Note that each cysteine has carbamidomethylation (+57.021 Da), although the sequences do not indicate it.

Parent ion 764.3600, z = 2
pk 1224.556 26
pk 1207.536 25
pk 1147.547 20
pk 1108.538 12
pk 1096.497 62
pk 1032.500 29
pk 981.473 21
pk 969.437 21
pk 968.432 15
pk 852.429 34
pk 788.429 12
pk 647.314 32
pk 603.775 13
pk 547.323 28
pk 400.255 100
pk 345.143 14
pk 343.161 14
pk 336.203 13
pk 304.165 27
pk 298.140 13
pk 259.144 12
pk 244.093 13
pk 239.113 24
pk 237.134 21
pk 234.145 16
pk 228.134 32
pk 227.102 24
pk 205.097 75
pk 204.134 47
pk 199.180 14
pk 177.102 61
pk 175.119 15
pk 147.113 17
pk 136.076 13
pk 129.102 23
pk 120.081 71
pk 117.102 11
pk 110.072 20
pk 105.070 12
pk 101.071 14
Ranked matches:
* GFVQDEGTM[Oxidation]FPVGK 99%
Formula: C68H102N16O22S
Theoretical neutral mass: 1526.7075 Da
Backbone bonds with an ion: 9 of 13
Protein's organism: Homo sapiens
Measured neutral mass: 1526.705 Da
Fragment ions: 101.071 (imm(Q)), 120.081 (imm(F)), 129.102 (y1-H2O), 147.113 (y1), 177.102 (a2), 204.134 (y2), 205.097 (b2), 228.134 (internal VQ), 244.093 (internal QD), 304.165 (b3), 343.161 (internal VQD), 400.255 (y4), 547.323 (y5), 603.775 (y11-H2O++), 788.429 (y8-CH4SO), 852.429 (y8), 981.473 (y9), 1032.500 (y10-CH4SO), 1096.497 (y10), 1207.536 (y11-NH3), 1224.556 (y11)

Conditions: Material from Homo sapiens was analysed. The sample: extract: depleted plasma, basic reversed-phase peptide fraction; fraction: 5. For these spectra the fragmentation method was HCD.